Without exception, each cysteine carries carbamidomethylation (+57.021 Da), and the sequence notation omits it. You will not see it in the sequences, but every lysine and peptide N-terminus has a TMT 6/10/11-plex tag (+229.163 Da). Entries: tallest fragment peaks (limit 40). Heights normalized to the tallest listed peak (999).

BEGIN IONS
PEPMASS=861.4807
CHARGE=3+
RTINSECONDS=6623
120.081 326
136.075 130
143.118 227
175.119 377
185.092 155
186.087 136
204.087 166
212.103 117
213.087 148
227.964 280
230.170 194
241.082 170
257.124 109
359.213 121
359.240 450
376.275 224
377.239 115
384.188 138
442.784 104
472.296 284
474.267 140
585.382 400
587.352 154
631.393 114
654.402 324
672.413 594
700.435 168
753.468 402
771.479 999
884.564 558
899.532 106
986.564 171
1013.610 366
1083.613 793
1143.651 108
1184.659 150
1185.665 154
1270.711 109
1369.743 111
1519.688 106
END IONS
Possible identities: {"ELISVLEEAGQTPSQALLDLAR": "85%", "ELISVLEEAGQTPSAQLLDLAR": "10%"}
Modified residues: only the fixed ones; Elemental formula: C110[13C]4H193N28[15N]O38; Calculated monoisotopic mass: 2581.4166 Da; Explained intensity: 78%; Backbone bonds with an ion: 18 of 21; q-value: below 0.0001; Protein match: RNA helicase (mahe, Q9W3M7); Organism: Drosophila melanogaster; Neutral mass: 2581.420 Da
Interpreted peaks for the leading candidate:
y1 175.119
y3 359.240
y4 474.267
y5 587.352
y6 700.435
y8 899.532
y9 986.564
y10 1083.613
y11 1184.659
y13 1369.743
b1 359.213
b2 472.296
b3 585.382
b4 672.413
b5 771.479
b6 884.564
b7 1013.610
b10 1270.711
y7-H2O++ 377.239
b4-H2O 654.402
b5-H2O 753.468
internal-PS 185.092
internal-GQ 186.087
internal-AGQ 257.124
internal-GQTP 384.188
whole tag 230.170
y11 isotope 1185.665

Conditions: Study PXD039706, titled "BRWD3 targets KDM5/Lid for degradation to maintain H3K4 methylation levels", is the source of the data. The specimen is from Drosophila melanogaster. Sample details: material: embryos; time: 18-24 h after egg laying; extract: anti-HA immunoprecipitation; mixed conditions: BRWD3-HA IP and Oregon-R control IP, 3 replicates each. Digestion: trypsin. MS instrument: Orbitrap Fusion | fragmentation: HCD.